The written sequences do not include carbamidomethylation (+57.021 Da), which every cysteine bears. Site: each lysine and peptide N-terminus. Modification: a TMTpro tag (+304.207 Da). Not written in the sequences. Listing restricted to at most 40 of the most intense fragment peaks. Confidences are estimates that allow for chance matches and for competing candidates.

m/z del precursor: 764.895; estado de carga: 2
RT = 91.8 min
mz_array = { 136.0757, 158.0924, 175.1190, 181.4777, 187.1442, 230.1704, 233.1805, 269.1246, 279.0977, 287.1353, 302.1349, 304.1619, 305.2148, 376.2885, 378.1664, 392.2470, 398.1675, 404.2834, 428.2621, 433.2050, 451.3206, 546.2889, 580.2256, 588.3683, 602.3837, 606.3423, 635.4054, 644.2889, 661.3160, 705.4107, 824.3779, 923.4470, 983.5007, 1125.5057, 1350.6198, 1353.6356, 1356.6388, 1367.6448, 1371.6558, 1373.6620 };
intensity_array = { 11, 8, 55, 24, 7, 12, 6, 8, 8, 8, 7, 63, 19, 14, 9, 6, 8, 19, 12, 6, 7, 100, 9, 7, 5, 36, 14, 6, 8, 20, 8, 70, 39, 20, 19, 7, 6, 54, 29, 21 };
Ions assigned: y(1) +R (175.1190) | y(2) +E (304.1619) | y(3) +E (433.2050) | y(4) +I (546.2889) | y(5) +D (661.3160) | y(6) +Y (824.3779) | y(7) +V (923.4470) | y(9) +SD (1125.5057) | b(1) +V (404.2834) | b(3) +SD (606.3423) | b(4) +V (705.4107) | b(6) +YD (983.5007) | y(1)-NH3 (158.0924) | y(2)-NH3 (287.1353) | y(5)-NH3 (644.2889) | a(1) (376.2885) | int YD (279.0977) | int SDV (302.1349) | int DVY (378.1664) | Imm-Y (136.0757) | tag ion (305.2148)
Peptide: VSDVYDIEER (99%)
Matched intensity: 67%
Organism: Mus musculus
Stretches of unproven order: S2-D3

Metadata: The study's record names Homo sapiens and Mus musculus. Urea lysis, reduction and alkylation, methanol-chloroform precipitation, Lys-C/trypsin digestion, TMTpro 16-plex labelling, high-pH reverse-phase fractionation into 20 pooled fractions, LC-MS/MS on an Orbitrap Eclipse. Conditions of this sample: run type: fraction series; material: hippocampus; tmt channels: wild type and Crbn knockout mice (4 each); fraction: 7. The proteins were cleaved with trypsin. Recorded with HCD fragmentation (instrument: Orbitrap Eclipse).